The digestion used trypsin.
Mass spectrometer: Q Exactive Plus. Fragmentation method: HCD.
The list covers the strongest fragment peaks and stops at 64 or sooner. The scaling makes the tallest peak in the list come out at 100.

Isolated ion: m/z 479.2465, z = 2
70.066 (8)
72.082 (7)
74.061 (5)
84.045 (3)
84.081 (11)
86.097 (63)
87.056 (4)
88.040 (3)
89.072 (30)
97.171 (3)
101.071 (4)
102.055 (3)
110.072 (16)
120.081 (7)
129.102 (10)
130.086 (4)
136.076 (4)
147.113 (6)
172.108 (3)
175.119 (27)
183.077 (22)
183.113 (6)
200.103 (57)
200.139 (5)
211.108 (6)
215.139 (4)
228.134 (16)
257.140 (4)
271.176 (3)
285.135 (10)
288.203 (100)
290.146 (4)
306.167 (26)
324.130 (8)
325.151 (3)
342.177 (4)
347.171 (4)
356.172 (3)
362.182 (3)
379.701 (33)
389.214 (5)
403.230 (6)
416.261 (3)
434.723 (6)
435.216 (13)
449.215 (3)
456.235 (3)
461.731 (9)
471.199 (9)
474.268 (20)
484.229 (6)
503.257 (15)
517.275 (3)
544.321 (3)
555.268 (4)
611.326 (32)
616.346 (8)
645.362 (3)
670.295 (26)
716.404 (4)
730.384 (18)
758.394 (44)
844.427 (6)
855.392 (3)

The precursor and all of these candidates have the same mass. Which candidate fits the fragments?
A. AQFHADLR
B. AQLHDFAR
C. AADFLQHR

The answer is AQFHADLR, option A.

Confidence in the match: very strong, 99%
Peak identities: 84.045 Imm-Q-NH3; 86.097 Imm-L/I; 88.040 Imm-D; 101.071 Imm-Q; 110.072 Imm-H; 120.081 Imm-F; 172.108 a2; 175.119 y1; 183.077 b2-NH3; 200.103 b2; 257.140 int(FH-CO); 271.176 y2-NH3; 285.135 int(FH); 288.203 y2; 306.167 y5^2; 324.130 int(HAD); 347.171 b3; 356.172 int(FHA); 379.701 y6^2; 403.230 y3; 434.723 y7-H2O^2; 435.216 y7-NH3^2; 456.235 a4; 471.199 int(FHAD); 474.268 y4; 484.229 b4; 555.268 b5; 611.326 y5; 670.295 b6; 758.394 y6